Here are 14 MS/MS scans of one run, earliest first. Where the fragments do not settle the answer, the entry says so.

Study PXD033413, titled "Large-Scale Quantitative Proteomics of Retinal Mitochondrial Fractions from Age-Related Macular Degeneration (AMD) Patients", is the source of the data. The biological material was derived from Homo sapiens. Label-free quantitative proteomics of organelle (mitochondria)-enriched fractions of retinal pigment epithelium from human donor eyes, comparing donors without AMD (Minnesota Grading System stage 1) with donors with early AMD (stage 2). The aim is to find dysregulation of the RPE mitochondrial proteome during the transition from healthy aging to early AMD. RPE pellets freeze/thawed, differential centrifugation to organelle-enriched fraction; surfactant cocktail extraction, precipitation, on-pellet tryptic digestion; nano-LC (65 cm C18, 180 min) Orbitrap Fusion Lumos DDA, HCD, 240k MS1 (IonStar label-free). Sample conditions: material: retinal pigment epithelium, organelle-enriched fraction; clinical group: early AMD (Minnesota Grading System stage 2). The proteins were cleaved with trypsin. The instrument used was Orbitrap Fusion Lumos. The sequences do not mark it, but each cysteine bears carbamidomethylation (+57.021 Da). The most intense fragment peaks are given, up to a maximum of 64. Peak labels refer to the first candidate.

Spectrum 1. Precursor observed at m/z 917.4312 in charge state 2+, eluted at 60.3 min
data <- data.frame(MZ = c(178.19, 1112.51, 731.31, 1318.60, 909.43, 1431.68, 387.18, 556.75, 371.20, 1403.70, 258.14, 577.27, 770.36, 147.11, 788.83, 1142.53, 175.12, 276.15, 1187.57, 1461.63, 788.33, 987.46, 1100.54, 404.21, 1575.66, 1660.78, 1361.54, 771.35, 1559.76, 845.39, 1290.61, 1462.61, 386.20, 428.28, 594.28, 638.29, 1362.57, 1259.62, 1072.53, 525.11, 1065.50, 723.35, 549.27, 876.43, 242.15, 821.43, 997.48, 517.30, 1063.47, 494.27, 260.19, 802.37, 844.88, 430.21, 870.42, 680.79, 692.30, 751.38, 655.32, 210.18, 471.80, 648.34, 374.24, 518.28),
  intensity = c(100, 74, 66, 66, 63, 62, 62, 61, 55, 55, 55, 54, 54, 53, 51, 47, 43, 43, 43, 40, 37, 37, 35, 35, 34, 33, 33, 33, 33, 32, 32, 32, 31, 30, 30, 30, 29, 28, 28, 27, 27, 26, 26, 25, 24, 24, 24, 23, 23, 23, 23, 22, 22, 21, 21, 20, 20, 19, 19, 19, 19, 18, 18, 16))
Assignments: -
Plausible peptides: no reliable match

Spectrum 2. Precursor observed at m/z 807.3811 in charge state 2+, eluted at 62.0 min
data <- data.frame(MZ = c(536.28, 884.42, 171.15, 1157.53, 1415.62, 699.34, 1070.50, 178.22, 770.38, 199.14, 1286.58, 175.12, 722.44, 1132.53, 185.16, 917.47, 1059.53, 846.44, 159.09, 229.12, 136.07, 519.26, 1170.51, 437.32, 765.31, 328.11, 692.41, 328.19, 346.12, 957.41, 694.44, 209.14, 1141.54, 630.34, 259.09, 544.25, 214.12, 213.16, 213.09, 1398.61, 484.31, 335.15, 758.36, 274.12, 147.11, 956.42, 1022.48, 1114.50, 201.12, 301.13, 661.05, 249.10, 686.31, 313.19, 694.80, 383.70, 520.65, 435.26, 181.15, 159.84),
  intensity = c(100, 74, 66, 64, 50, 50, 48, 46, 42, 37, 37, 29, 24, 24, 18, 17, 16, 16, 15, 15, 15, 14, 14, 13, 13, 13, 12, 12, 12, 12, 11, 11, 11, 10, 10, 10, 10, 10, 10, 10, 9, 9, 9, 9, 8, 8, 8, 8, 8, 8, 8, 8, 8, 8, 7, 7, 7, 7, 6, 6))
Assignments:
y1 +R: 175.12
y4 +PYT: 536.28
y5 +Y: 699.34
y6 +A: 770.38
y7 +N: 884.42
y8 +W: 1070.50
y9 +S: 1157.53
y10 +E: 1286.58
y11 +E: 1415.62
b2 +VV: 199.14
b3 +E: 328.19
y4-NH3: 519.26
y11-NH3: 1398.61
a2: 171.15
VE-CO internal: 201.12
VE internal: 229.12
EE internal: 259.09
SW internal: 274.12
WN internal: 301.13
EES-H2O internal: 328.11
EES internal: 346.12
immonium Y: 136.07
immonium W: 159.09
Plausible peptides:
1. VVEESWNAYPYTR (very high)
Elemental formula: C74H104N18O23
Theoretical neutral mass: 1612.7522 Da
Error: -2.8 ppm
Bond coverage: 9 of 12
Source protein: Membrane-associated phosphatidylinositol transfer protein 2 (PITPNM2, Q9BZ72)
Residues: 84-96

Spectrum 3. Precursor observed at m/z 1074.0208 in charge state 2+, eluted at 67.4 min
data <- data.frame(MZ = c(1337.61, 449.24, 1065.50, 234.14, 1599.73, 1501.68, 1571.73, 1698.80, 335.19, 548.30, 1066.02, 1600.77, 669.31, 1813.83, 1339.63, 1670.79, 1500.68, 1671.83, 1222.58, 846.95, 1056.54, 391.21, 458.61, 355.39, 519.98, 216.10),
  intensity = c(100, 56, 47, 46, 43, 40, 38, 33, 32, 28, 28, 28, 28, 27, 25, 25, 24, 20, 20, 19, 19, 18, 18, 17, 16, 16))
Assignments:
y2 +SK: 234.14
y3 +T: 335.19
y4 +N: 449.24
y5 +V: 548.30
b3 +SFR: 391.21
b11: 1222.58
b12 +D: 1337.61
b12^2+: 669.31
b13 +Y: 1500.68
b14 +V: 1599.73
b15 +V: 1698.80
y14-NH3: 1571.73
precursor-NH3^2+: 1065.50
NT internal: 216.10
b13 isotope: 1501.68
Plausible peptides:
1. SFRPAAQTSFEDYVVNTSK (high)
Elemental formula: C95H143N25O32
Theoretical neutral mass: 2146.0331 Da
Error: -2.8 ppm
Bond coverage: 8 of 18
Source protein: E3 ubiquitin-protein ligase TRIM36 (TRIM36, Q9NQ86)
Residues: 384-402

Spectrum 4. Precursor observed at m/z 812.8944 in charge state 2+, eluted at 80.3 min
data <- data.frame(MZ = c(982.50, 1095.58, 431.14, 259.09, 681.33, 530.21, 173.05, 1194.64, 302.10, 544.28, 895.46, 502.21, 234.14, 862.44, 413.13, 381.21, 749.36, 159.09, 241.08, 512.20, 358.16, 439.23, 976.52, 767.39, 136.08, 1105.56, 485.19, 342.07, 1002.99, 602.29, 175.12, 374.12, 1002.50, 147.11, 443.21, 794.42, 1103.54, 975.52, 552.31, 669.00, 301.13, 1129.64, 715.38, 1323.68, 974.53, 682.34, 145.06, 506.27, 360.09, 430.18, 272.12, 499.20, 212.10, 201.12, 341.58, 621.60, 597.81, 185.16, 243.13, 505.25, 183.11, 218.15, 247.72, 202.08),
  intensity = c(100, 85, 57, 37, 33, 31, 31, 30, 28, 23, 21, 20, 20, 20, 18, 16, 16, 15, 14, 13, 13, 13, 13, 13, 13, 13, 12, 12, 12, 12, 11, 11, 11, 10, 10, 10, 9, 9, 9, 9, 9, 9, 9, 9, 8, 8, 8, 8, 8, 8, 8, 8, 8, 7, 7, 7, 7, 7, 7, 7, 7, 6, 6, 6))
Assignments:
y1 +K: 147.11
y2 +S: 234.14
y3 +F: 381.21
y4 +Y: 544.28
y5 +H: 681.33
y6 +L: 794.42
y7 +T: 895.46
y8 +S: 982.50
y9 +I: 1095.58
y10 +V: 1194.64
y11 +E: 1323.68
b2 +GD: 173.05
b3 +E: 302.10
b4 +E: 431.14
b5 +V: 530.21
y7-H2O^2+: 439.23
b4-H2O: 413.13
b5-H2O: 512.20
a2: 145.06
a5: 502.21
IS-H2O internal: 183.11
IS internal: 201.12
EE-H2O internal: 241.08
EE internal: 259.09
HY internal: 301.13
EEV internal: 358.16
immonium Y: 136.08
Plausible peptides:
1. GDEEVISTLHYFSK (very high)
Elemental formula: C73H109N17O25
Theoretical neutral mass: 1623.7781 Da
Error: -2.3 ppm
Bond coverage: 12 of 13
Source protein: DCC-interacting protein 13-beta (APPL2, Q8NEU8)
Residues: 78-91

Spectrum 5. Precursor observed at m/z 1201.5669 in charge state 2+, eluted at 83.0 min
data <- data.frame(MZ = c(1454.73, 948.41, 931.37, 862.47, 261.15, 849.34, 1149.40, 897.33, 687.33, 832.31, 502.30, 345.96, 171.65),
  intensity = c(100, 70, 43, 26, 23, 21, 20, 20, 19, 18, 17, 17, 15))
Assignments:
y2 +NK: 261.15
y7: 862.47
y12: 1454.73
b7: 849.34
b8 +V: 948.41
b7-NH3: 832.31
b8-NH3: 931.37
Plausible peptides:
1. CTTDENKVPYFNAPVYLENK (low)

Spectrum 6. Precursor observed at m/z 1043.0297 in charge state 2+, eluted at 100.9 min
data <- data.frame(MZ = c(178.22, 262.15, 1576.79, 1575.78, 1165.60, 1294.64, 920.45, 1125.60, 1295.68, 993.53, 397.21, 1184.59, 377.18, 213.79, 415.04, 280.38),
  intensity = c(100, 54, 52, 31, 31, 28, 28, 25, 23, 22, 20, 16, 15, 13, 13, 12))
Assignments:
y2 +SR: 262.15
y3 +D: 377.18
y9: 993.53
y11 +TA: 1165.60
y12 +E: 1294.64
y15 +GSH: 1575.78
b4: 397.21
b9: 920.45
y15 isotope: 1576.79
Plausible peptides:
1. GPELLGSHETALFSVAVDSR (high)
Elemental formula: C91H145N25O31
Theoretical neutral mass: 2084.0538 Da
Error: -4.3 ppm
Bond coverage: 7 of 19
Source protein: Guanine nucleotide-exchange factor SEC12 (PREB, Q9HCU5)
Residues: 358-377

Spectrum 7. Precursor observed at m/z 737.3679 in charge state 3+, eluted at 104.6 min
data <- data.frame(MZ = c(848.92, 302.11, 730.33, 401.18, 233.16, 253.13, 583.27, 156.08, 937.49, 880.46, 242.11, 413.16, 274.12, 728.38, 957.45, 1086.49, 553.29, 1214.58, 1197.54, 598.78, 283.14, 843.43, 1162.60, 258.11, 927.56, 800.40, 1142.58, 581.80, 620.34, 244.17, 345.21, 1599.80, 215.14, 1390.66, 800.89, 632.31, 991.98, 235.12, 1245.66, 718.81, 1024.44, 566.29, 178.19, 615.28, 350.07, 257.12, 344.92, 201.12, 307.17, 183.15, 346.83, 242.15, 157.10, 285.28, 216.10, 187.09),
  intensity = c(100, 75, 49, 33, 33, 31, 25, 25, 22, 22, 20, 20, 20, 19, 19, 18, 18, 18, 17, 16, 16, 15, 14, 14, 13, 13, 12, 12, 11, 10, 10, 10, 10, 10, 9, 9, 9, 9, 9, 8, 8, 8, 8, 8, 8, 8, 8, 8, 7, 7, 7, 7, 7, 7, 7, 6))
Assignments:
y2 +PK: 244.17
y10: 1142.58
y14: 1599.80
y14^2+: 800.40
y15^2+ +P: 848.92
b2 +DW: 302.11
b3 +V: 401.18
b12-H2O: 1390.66
a2: 274.12
Plausible peptides:
1. DWVIPPISCPENEKGPFPK (high)
Elemental formula: C102H152N24O29S
Theoretical neutral mass: 2209.0878 Da
Error: -2.7 ppm
Bond coverage: 6 of 18
Source protein: Cadherin-1 (CDH1, P12830)
Residues: 155-173

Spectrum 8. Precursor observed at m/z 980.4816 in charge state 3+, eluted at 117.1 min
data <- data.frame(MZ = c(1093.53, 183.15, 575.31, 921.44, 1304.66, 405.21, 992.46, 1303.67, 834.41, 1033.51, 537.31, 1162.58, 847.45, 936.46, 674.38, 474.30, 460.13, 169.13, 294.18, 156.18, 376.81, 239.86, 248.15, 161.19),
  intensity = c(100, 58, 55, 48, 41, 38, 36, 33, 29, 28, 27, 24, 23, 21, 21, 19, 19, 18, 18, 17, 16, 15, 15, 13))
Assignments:
y4: 405.21
y6 +GL: 575.31
y7 +V: 674.38
y8 +C: 834.41
y9 +S: 921.44
y10 +A: 992.46
y11 +T: 1093.53
y13 +PI: 1303.67
b7: 847.45
b8 +W: 1033.51
a2: 169.13
y13 isotope: 1304.66
Plausible peptides:
1. VPVLDHWWQTETGSPITASCVGLGNSK (high)
Elemental formula: C130H199N35O41S
Theoretical neutral mass: 2938.4283 Da
Error: -1.8 ppm
Bond coverage: 10 of 26
Source protein: Acyl-CoA synthetase short-chain family member 3, mitochondrial (ACSS3, Q9H6R3)
Residues: 442-468

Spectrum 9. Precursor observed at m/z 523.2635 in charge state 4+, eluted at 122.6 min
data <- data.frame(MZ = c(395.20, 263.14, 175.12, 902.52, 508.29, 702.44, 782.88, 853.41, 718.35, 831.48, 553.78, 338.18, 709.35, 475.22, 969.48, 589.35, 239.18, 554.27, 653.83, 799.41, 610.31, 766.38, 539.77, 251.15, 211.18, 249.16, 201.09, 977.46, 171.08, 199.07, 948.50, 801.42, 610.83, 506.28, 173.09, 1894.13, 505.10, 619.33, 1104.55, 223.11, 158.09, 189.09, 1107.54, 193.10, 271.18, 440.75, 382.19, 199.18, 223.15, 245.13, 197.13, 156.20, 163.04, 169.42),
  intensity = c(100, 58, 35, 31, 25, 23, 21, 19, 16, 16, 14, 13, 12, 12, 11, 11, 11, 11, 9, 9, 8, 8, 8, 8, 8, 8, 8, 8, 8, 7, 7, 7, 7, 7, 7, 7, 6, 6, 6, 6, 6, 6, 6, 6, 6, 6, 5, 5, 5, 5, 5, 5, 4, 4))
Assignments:
y1 +R: 175.12
y2 +Y: 338.18
y3 +G: 395.20
y4 +L: 508.29
y6 +EE: 766.38
y7 +S: 853.41
y13^2+: 799.41
b10^2+: 619.33
y1-NH3: 158.09
b2-H2O: 199.07
b4-H2O: 475.22
b8-H2O: 969.48
b9-H2O^2+: 553.78
b10-H2O^2+: 610.31
b11-H2O^2+: 653.83
b12-H2O^2+: 718.35
b13-H2O^2+: 782.88
a2: 189.09
LH-CO internal: 223.15
LH internal: 251.15
LHM internal: 382.19
Plausible peptides:
1. ESYILHMIHLSEELGYR (high)
Elemental formula: C94H144N24O28S
Theoretical neutral mass: 2089.0303 Da
Error: -2.6 ppm
Bond coverage: 7 of 16
Source protein: Phospholipase ABHD3 (ABHD3, Q8WU67)
Residues: 154-170

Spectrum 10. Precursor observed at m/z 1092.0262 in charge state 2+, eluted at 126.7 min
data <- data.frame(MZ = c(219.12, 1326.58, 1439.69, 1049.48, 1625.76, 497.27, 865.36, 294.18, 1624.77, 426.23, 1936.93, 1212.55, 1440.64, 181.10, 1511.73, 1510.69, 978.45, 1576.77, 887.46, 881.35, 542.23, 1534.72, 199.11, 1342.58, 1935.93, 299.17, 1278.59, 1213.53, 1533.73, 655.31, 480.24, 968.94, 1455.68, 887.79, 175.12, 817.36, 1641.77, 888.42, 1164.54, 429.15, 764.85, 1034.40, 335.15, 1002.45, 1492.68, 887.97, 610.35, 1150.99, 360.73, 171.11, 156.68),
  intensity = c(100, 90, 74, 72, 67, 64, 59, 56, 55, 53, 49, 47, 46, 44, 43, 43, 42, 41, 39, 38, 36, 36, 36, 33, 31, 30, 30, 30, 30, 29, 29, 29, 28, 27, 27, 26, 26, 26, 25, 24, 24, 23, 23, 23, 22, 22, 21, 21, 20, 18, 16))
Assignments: -
Plausible peptides: no confident match
Some peaks fit a peptide that may have been co-isolated: M[+15.9949]VPTINAINYALGNEMVCR (2+), giving y1 175.12, y2 335.15, y7 865.36, y8 978.45, y9 1049.48, y10 1212.55, y11 1326.58, y17 1935.93

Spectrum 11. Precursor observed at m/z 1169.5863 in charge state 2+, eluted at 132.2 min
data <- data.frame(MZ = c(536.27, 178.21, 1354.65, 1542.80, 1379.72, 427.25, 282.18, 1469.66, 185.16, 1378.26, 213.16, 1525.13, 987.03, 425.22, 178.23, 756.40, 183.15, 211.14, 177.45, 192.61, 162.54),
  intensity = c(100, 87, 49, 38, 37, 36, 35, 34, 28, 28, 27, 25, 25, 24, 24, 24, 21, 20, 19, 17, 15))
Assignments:
y4: 536.27
y12: 1354.65
y13 +D: 1469.66
b2 +LV: 213.16
b4 +VD: 427.25
b7 +LTD: 756.40
a2: 185.16
Plausible peptides:
1. LVVDLTDIDPDVAYSSVPYEK (high)
Elemental formula: C106H164N22O37
Theoretical neutral mass: 2337.1628 Da
Error: -2.0 ppm
Bond coverage: 6 of 20
Source protein: Leukotriene A-4 hydrolase (LTA4H, P09960)
Residues: 366-386

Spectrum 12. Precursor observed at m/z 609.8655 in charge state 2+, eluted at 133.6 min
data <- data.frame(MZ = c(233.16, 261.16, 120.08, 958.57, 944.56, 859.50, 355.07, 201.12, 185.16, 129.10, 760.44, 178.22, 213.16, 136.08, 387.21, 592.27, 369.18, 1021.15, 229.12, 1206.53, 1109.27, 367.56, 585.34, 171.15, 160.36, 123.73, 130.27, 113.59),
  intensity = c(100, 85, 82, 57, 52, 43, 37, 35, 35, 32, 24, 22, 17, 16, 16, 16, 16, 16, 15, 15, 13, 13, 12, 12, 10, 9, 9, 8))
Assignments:
y6: 760.44
y7 +V: 859.50
b2 +FI: 261.16
b8: 958.57
y1-H2O: 129.10
a2: 233.16
IV-CO internal: 185.16
IV internal: 213.16
CLL internal: 387.21
immonium F: 120.08
Plausible peptides:
1. FIVVCLLLNK (high)
Elemental formula: C58H99N13O13S
Theoretical neutral mass: 1217.7206 Da
Error: -3.4 ppm
Bond coverage: 4 of 9
Source protein: Protein SCAI (SCAI, Q8N9R8)
Residues: 185-194

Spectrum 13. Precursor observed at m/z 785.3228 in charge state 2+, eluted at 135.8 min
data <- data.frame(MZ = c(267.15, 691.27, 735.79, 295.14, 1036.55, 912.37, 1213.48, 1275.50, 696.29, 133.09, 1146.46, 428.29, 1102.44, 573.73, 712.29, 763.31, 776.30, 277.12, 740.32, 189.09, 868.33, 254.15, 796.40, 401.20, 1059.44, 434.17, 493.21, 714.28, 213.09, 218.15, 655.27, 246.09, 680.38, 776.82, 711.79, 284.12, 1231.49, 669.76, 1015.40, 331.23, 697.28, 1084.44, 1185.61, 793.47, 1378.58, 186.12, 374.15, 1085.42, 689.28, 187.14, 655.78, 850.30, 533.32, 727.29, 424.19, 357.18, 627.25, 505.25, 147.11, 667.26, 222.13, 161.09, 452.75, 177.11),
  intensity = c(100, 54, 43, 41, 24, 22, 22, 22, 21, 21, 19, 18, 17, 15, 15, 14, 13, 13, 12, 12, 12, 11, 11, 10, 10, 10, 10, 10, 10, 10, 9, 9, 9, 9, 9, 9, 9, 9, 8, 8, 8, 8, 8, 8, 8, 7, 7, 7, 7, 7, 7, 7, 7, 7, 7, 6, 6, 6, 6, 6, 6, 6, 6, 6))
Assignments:
y1 +K: 147.11
y9: 1085.42
y11 +GA: 1213.48
b3 +DLQ: 357.18
y2-NH3: 277.12
precursor-H2O^2+: 776.30
precursor-NH3^2+: 776.82
Plausible peptides:
1. DLQGAM[+15.9949]DDLDADM[+15.9949]K (low)
Likely interfering peptide: TSMNVNEIFMAIAK (2+), giving b2 189.09, y2 218.15, y3 331.23, b4 434.17, y6 680.38, y7 793.47, y9 1036.55

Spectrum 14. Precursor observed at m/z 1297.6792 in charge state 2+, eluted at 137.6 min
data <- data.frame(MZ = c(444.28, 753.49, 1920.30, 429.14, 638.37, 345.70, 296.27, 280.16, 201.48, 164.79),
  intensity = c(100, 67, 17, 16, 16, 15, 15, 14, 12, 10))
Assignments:
y4: 444.28
y7 +PVI: 753.49
Plausible peptides:
1. LISLNEESNDLDQELQPVIPSLK (low)